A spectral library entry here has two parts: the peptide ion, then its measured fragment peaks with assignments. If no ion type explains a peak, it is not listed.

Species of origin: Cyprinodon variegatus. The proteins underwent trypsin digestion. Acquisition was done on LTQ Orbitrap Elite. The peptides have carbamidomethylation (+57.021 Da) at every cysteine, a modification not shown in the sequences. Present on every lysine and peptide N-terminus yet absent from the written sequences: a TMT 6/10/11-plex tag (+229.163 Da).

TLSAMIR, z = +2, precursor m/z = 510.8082
104.0527; 0.201 (immonium M)
112.0868; 0.027 (immonium R-NH3)
158.0922; 0.055 (y1-NH3)
175.1189; 0.416 (y1)
230.1701; 1.000 (cleaved tag)
271.1767; 0.090 (y2-NH3)
288.2033; 0.024 (y2)
303.2231; 0.053 (a1)
331.2182; 0.094 (b1)
402.2166; 0.044 (y3-NH3)
416.3060; 0.040 (a2)
444.3013; 0.069 (b2)
490.2800; 0.031 (y4)
503.3398; 0.026 (a3)
513.3226; 0.057 (b3-H2O)
531.3335; 0.299 (b3)
560.2841; 0.037 (y5-NH3)
574.3761; 0.111 (a4)
577.3120; 0.067 (y5)
584.3586; 0.065 (b4-H2O)
602.3708; 0.382 (b4)
690.3950; 0.086 (y6)
705.4169; 0.063 (a5)
733.4109; 0.175 (b5)
1020.6053; 0.405 (precursor)
Est. probability: 0.98

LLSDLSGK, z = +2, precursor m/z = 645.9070
230.1702; 1.000 (cleaved tag)
298.1407; 0.014 (LSD-H2O internal)
315.2594; 0.226 (a1)
316.1501; 0.018 (LSD internal)
343.2541; 0.314 (b1)
376.2756; 0.125 (y1)
428.3433; 0.023 (a2)
429.2356; 0.014 (LSDL internal)
433.2975; 0.115 (y2)
456.3390; 0.127 (b2)
520.3286; 0.170 (y3)
543.3704; 0.044 (b3)
633.4126; 0.167 (y4)
658.3966; 0.348 (b4)
731.4146; 0.017 (y5-NH3)
743.4811; 0.020 (a5)
748.4374; 0.068 (y5)
771.4794; 0.049 (b5)
835.4712; 0.142 (y6)
858.5103; 0.032 (b6)
930.5457; 0.016 (y7-H2O)
948.5571; 0.137 (y7)
1290.8035; 0.477 (precursor)
Est. probability: 0.99

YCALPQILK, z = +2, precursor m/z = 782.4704
101.0711; 0.040 (immonium Q)
133.0433; 0.023 (immonium C(cam))
136.0765; 0.026 (immonium Y)
230.1703; 1.000 (cleaved tag)
339.2025; 0.209 (LPQ internal)
365.2390; 0.197 (a1)
376.2756; 0.325 (y1)
393.2340; 0.237 (b1)
452.2878; 0.048 (LPQI internal)
489.3609; 0.195 (y2)
525.2701; 0.123 (a2)
553.2646; 0.728 (b2)
596.3068; 0.434 (a3)
602.4429; 0.169 (y3)
624.3022; 0.791 (b3)
709.3925; 0.219 (a4)
737.3848; 0.627 (b4)
827.5557; 0.622 (y5)
962.4952; 0.123 (b6)
1075.5780; 0.081 (b7)
Est. probability: 0.99

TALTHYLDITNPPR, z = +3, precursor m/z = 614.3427
110.0712; 1.000 (immonium H)
136.0760; 0.311 (immonium Y)
157.1335; 0.030 (AL-CO internal)
158.0924; 0.020 (y1-NH3)
175.1190; 0.131 (y1)
185.1285; 0.024 (AL internal)
201.1230; 0.045 (LD-CO internal)
216.0978; 0.024 (TN internal)
229.1182; 0.034 (LD internal)
230.1700; 0.333 (cleaved tag)
249.1604; 0.037 (YL-CO internal)
255.1452; 0.120 (y2-NH3)
272.1717; 0.037 (y2)
273.1348; 0.042 (HY-CO internal)
277.1546; 0.019 (YL internal)
301.1300; 0.023 (HY internal)
329.1817; 0.021 (ITN internal)
331.2178; 0.101 (b1)
352.1980; 0.408 (y3-NH3)
369.2246; 0.183 (y3)
374.2604; 0.039 (a2)
392.1812; 0.034 (YLD internal)
402.2555; 0.264 (b2)
458.7575; 0.028 (b6^2)
466.2411; 0.040 (y4-NH3)
483.2689; 0.045 (y4)
487.3439; 0.084 (a3)
515.3387; 0.422 (b3)
584.3146; 0.130 (y5)
588.3914; 0.099 (a4)
598.3766; 0.241 (b4-H2O)
616.3862; 0.708 (b4)
697.3994; 0.226 (y6)
725.4501; 0.166 (a5)
735.4356; 0.107 (b5-H2O)
753.4423; 0.307 (b5)
812.4264; 0.219 (y7)
925.5099; 0.252 (y8)
1070.5713; 0.018 (y9-H2O)
1088.5696; 0.148 (y9)
1144.6179; 0.141 (b8)
Est. probability: 0.99